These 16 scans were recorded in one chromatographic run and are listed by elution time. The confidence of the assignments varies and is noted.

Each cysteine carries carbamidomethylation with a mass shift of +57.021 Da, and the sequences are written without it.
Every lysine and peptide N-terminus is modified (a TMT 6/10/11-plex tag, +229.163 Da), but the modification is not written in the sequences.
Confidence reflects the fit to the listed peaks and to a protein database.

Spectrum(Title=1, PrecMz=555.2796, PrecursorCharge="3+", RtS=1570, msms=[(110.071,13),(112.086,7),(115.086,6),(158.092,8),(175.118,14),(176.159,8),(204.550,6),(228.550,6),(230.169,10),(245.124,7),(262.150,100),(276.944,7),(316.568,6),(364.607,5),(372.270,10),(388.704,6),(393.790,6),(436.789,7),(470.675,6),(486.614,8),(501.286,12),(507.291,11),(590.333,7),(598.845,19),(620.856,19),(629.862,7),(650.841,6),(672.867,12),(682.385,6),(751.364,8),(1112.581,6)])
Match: KRETS(+79.97)M(+15.99)DSR
ID confidence: about even
Close rivals: KRET(+79.97)SM(+15.99)DSR, less likely
These differ only in where the modification sits.
Measured neutral mass: 1662.817 Da
Peak assignments, assuming the first:
262.150 y2
175.118 y1
230.169 tag ion
372.270 b2++
158.092 y1-NH3
436.789 b3++
245.124 y2-NH3
112.086 imm R-NH3

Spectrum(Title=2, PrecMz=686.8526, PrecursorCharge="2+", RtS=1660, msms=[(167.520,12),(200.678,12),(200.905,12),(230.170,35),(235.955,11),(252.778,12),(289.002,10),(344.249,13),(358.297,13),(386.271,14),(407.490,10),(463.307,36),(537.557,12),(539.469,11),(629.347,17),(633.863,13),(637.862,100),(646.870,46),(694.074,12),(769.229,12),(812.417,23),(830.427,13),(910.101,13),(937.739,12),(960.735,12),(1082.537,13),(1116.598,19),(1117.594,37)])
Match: RGS(+79.97)QGDSK
ID confidence: about even
Measured neutral mass: 1371.691 Da
Peak assignments:
637.862 prec-H3PO4++
463.307 y2
230.170 tag ion
812.417 b6-H3PO4
386.271 b1

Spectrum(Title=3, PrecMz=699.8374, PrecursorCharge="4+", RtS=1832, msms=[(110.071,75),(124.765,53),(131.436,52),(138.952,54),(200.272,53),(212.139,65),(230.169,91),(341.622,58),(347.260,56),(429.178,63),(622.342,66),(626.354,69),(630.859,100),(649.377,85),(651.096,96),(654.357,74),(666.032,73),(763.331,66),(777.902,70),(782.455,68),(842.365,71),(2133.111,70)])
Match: unassigned
Measured neutral mass: 2795.320 Da

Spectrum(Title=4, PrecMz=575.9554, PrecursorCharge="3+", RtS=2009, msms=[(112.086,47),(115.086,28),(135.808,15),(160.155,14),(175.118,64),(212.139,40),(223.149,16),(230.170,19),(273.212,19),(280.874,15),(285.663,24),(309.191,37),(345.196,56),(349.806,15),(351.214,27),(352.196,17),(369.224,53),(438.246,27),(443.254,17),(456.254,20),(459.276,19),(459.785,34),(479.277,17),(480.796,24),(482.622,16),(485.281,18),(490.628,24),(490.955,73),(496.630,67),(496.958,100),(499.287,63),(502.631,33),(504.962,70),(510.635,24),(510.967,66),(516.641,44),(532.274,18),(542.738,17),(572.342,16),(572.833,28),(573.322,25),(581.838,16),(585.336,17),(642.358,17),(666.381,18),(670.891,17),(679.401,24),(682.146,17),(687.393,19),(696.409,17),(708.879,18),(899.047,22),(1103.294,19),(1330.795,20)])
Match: no confident match
Measured neutral mass: 1724.844 Da

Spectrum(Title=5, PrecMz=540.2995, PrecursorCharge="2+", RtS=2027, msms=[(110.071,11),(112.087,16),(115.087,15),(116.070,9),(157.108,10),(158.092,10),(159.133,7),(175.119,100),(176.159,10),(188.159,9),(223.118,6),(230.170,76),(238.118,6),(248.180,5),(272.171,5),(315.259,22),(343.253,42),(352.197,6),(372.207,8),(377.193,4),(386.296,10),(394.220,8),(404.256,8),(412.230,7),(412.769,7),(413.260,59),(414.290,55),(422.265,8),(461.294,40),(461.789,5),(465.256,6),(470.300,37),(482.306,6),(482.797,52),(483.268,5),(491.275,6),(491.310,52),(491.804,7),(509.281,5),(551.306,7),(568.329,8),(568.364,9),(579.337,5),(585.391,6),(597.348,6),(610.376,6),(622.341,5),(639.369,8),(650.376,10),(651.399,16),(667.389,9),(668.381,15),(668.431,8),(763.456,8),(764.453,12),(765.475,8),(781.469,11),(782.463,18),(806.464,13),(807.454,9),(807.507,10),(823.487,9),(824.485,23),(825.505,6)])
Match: LAPGT(+79.97)RR
ID confidence: more likely than not
Measured neutral mass: 1078.584 Da
Peak assignments:
175.119 y1
230.170 tag ion
414.290 b2
491.310 prec-H3PO4++
343.253 b1
315.259 a1
651.399 b5-H3PO4
112.087 imm R-NH3
807.507 b6-H3PO4
386.296 a2
158.092 y1-NH3
157.108 y1-H2O
568.364 b4
639.369 y6-H3PO4
568.329 y5-H3PO4
404.256 b6-H3PO4++

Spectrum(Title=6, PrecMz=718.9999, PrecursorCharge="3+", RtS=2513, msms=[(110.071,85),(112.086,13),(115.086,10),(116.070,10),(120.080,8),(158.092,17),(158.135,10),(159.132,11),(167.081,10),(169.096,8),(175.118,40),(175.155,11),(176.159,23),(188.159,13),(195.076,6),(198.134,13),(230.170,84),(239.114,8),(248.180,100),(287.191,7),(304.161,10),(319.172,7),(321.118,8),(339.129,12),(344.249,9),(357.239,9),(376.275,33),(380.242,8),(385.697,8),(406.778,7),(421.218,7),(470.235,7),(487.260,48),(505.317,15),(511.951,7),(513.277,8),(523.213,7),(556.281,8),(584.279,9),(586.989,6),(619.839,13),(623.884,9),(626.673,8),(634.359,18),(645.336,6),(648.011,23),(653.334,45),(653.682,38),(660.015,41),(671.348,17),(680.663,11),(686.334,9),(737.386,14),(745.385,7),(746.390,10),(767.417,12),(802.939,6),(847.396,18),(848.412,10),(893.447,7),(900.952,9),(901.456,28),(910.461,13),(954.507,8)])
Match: unknown
Measured neutral mass: 2153.978 Da

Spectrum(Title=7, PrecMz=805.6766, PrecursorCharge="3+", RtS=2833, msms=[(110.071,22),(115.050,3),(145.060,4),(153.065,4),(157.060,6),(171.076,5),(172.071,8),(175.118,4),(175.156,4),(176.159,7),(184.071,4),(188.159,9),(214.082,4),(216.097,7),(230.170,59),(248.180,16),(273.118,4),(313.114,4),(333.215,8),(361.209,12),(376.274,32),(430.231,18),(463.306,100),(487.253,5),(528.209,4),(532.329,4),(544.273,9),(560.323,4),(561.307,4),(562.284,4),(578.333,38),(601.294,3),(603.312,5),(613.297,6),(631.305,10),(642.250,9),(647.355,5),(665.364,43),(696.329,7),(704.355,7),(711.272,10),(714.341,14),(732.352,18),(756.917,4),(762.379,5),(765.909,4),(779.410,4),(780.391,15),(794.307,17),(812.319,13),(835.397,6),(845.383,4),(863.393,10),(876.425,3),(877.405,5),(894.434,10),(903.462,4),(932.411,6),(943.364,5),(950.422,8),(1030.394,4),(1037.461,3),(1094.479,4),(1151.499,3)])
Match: no peptide assigned
Measured neutral mass: 2414.008 Da

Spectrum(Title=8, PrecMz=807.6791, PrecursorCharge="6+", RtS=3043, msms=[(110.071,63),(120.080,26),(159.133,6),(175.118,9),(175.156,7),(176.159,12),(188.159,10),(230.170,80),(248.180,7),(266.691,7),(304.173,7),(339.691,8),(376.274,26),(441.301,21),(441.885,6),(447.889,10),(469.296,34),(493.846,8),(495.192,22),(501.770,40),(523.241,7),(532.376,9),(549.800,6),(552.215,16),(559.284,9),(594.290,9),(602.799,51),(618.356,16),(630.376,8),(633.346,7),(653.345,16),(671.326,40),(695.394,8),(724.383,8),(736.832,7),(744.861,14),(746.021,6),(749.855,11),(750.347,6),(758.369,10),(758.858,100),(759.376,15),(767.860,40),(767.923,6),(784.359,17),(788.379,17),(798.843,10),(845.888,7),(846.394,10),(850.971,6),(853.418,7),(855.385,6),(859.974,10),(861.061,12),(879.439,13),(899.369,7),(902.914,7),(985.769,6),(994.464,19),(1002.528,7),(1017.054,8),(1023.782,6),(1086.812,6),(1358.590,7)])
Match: unassigned
Measured neutral mass: 4840.031 Da

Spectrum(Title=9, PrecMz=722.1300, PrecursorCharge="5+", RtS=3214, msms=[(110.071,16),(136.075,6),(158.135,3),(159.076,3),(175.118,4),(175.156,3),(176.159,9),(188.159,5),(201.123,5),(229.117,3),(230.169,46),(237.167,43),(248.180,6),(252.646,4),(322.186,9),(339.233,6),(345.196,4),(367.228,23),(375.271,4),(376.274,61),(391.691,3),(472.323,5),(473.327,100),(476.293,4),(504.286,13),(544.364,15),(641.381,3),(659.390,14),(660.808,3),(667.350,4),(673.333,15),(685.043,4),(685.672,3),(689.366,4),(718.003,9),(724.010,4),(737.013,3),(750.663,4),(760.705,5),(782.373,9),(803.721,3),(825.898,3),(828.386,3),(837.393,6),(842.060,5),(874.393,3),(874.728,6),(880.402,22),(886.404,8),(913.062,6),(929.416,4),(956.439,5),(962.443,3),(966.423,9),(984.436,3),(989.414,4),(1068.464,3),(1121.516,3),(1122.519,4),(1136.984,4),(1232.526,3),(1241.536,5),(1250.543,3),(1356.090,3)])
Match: unknown
Measured neutral mass: 3605.614 Da

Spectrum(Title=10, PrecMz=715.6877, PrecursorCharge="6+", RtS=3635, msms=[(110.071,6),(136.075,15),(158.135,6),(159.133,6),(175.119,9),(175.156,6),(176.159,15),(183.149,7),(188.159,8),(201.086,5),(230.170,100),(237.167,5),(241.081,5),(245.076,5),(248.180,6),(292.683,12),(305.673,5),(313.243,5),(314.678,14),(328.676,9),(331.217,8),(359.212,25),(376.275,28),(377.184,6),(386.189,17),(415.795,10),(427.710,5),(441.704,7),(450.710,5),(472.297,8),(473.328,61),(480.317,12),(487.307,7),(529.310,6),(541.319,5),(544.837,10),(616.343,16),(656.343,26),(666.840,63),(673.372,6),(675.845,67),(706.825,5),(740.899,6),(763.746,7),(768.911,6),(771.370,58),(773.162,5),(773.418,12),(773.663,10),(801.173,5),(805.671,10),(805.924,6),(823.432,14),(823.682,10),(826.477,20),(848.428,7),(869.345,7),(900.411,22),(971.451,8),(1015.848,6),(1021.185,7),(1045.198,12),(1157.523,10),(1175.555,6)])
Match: no reliable match
Measured neutral mass: 4288.083 Da

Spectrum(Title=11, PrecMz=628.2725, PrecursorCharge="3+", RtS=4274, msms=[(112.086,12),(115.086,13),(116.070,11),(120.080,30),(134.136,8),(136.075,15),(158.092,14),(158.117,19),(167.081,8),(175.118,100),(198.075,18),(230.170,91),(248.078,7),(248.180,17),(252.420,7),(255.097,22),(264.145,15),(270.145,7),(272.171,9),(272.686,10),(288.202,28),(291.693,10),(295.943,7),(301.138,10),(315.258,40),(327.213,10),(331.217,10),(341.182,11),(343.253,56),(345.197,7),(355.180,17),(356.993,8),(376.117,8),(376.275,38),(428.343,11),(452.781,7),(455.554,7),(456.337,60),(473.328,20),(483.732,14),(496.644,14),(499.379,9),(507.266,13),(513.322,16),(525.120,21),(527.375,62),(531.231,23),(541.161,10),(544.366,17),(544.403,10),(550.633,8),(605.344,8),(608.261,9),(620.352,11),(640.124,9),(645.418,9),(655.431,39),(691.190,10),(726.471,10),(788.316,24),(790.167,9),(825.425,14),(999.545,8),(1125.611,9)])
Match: not identified
Measured neutral mass: 1881.796 Da

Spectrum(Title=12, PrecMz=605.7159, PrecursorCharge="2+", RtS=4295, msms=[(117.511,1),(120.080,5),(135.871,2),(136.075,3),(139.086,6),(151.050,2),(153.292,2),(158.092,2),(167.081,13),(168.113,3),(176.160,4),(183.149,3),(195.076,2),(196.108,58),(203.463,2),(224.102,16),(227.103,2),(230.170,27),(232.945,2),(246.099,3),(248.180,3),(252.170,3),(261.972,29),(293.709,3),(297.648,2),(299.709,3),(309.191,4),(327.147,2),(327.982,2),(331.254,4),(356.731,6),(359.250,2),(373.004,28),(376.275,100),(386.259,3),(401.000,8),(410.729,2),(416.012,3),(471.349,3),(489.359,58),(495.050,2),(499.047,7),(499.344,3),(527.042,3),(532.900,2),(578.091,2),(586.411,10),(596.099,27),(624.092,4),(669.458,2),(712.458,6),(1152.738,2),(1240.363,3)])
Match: none found
Measured neutral mass: 1209.417 Da

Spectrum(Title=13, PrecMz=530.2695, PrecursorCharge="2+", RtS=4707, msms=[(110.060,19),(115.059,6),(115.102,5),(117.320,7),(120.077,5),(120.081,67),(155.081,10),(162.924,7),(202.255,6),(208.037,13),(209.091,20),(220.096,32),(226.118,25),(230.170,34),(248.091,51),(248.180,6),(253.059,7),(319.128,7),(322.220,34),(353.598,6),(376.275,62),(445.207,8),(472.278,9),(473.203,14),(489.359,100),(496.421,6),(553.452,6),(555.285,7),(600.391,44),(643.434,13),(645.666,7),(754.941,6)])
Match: no confident match
Measured neutral mass: 1058.524 Da

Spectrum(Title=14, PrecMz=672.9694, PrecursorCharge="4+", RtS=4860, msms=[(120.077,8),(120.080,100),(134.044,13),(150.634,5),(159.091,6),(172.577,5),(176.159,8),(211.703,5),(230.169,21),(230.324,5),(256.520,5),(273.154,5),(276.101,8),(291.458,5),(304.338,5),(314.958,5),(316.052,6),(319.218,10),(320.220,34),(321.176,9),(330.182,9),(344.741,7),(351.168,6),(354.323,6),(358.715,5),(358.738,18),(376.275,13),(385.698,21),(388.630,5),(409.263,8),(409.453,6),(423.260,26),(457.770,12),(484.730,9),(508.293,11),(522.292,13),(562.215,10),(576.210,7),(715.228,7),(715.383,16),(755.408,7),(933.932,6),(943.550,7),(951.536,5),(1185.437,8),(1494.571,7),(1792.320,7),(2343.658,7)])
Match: unidentified
Measured neutral mass: 2687.848 Da

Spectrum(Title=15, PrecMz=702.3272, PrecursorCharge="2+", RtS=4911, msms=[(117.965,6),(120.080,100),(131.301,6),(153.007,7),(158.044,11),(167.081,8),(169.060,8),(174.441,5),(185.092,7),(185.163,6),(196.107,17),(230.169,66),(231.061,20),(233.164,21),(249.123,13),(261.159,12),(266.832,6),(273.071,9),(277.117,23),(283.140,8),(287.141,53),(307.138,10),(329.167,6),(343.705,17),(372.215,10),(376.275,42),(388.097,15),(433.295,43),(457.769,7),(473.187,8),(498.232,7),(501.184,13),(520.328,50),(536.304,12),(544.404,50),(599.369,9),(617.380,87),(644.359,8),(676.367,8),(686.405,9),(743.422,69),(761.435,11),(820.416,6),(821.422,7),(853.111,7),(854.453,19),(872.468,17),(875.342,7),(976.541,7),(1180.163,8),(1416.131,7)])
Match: no confident match
Measured neutral mass: 1402.640 Da

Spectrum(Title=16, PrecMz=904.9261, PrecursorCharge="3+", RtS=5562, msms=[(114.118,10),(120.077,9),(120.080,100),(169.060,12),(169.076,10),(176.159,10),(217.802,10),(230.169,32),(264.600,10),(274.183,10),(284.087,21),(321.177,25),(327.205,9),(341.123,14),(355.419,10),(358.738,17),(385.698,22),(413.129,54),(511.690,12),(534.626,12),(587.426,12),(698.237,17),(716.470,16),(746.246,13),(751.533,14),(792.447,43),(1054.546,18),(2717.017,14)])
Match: not identified
Measured neutral mass: 2711.756 Da

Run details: The specimen is from Homo sapiens. Recorded for this sample: material: biliary tract cancer cells; strain: KKU-055; time: 30 min; extract: Fe(III)-IMAC phosphopeptide enrichment. Digestion enzyme: trypsin. The instrument used was Q Exactive.